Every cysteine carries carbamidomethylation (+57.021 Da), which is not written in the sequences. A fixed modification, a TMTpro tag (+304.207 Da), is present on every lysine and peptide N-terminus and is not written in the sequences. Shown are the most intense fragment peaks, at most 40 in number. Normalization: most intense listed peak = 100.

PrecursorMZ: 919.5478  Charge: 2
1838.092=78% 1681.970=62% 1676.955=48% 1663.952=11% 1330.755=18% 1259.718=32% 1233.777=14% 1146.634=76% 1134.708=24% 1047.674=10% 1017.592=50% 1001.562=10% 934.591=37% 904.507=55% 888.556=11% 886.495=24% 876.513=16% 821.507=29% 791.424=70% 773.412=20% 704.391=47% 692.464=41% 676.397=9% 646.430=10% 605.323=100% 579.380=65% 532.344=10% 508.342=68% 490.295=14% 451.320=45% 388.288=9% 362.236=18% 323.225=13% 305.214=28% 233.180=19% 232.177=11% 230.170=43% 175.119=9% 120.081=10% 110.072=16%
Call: GQDVSILEIAGK
Probability correct: 0.99
PTMs: only the fixed ones
Elemental formula: C69[13C]14H142N16[15N]4O25
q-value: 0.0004
Protein: Myomesin-2 (MYOM2, P54296)
Position in protein: 1207-1218
Ions assigned: y1 +K 451.32, y2 +G 508.34, y3 +A 579.38, y4 +I 692.46, y5 +E 821.51, y6 +L 934.59, y7 +I 1047.67, y8 +S 1134.71, y9 +V 1233.78, b1 +G 362.24, b2 +Q 490.30, b3 +D 605.32, b4 +V 704.39, b5 +S 791.42, b6 +I 904.51, b7 +L 1017.59, b8 +E 1146.63, b9 +I 1259.72, b10 +A 1330.76, b5-H2O 773.41, b6-H2O 886.50, a4 676.40, a6 876.51, parent 1838.09, intact tag 305.21

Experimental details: The sample was prepared from Homo sapiens. Proteolytic enzyme: trypsin. Spectrometer: Q Exactive HF-X. These are deconvoluted peaks, so an ion of higher charge, the precursor included, can appear at its 1+ m/z.